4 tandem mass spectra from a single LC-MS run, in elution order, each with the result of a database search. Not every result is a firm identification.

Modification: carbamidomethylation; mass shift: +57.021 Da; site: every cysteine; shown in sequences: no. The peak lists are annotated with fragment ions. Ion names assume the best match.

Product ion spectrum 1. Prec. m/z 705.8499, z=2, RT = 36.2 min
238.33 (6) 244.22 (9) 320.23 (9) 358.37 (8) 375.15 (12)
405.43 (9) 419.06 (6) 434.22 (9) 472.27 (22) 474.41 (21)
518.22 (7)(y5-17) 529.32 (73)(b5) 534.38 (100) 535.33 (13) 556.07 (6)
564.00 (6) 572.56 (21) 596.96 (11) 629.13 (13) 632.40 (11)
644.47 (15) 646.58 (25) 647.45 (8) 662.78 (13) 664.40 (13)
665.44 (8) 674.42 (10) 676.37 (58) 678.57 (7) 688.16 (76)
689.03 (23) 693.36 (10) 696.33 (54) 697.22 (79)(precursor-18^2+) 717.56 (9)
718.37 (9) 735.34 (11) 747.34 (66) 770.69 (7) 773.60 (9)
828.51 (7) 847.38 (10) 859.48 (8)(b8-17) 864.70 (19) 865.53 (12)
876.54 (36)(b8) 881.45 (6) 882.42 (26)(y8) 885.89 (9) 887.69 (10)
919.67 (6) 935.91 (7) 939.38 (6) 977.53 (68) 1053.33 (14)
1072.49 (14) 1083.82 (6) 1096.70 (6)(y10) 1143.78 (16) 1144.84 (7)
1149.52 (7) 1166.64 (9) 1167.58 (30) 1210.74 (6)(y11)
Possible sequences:
  AENLTEAFGNNPK(+6.02) - 30%
  another sequence or form - 70%

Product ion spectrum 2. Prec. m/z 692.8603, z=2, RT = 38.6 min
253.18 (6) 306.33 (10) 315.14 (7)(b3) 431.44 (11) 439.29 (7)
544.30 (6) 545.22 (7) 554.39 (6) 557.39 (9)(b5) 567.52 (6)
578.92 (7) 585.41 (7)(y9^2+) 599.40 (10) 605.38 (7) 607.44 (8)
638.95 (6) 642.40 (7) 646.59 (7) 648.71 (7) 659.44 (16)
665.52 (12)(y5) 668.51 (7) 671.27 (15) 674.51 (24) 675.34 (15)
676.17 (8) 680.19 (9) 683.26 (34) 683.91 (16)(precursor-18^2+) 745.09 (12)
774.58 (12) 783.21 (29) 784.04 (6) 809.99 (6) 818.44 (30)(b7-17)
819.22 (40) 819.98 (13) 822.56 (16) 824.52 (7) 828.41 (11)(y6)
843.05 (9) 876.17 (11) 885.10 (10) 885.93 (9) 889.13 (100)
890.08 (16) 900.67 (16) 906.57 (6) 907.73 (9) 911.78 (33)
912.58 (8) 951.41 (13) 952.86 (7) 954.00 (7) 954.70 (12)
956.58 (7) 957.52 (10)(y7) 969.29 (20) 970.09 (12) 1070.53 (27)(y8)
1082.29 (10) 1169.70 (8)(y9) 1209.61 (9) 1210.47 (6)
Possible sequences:
  SQVLEYDLQQR(+6.02) - 70%
  another sequence or form - 30%

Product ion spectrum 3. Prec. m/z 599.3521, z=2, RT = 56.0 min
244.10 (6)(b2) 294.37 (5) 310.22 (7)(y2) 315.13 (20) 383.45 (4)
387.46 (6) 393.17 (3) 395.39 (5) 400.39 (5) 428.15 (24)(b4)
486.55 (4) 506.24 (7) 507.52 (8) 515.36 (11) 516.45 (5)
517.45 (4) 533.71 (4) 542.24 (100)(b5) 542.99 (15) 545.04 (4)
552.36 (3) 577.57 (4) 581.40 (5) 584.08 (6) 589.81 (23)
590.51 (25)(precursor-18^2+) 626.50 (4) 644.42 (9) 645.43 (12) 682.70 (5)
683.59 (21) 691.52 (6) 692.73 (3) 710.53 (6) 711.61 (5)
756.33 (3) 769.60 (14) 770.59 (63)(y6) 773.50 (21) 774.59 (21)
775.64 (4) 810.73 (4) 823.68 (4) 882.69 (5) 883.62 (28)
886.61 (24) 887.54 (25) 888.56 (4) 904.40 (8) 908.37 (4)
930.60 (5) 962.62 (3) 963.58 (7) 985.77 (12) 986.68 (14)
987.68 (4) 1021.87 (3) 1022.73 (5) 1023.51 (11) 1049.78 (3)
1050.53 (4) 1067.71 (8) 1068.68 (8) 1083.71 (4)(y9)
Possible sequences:
  NELANVIK(+6.02)ER(+6.02) - 75%
  another sequence or form - 25%

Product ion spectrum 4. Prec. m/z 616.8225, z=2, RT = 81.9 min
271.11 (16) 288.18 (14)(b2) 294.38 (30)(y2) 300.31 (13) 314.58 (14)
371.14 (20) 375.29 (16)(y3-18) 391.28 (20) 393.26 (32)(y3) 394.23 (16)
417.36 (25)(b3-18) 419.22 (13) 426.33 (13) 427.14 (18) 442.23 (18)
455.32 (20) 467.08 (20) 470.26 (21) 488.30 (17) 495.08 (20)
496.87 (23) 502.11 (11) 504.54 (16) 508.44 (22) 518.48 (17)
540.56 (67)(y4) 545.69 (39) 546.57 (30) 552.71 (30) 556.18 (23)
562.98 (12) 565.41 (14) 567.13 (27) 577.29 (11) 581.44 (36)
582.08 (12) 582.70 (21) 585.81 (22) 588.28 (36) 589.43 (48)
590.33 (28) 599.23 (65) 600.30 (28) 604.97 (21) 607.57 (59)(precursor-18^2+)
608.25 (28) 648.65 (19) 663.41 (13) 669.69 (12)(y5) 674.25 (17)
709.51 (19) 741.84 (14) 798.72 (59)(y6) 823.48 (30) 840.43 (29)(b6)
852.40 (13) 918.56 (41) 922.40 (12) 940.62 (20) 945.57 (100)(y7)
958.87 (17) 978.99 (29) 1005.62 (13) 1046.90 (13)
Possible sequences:
  WTFEEFVLR(+6.02) - 99%
Formula: C54[13C]6H83N13O15 | Theoretical neutral mass: 1231.6333 Da

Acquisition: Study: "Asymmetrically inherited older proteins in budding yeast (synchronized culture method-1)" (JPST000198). Species sampled: Saccharomyces cerevisiae. Proteins were proteolysed with trypsin. MS used: LTQ Orbitrap. Fragment masses are of low resolution, good to about 0.5 m/z.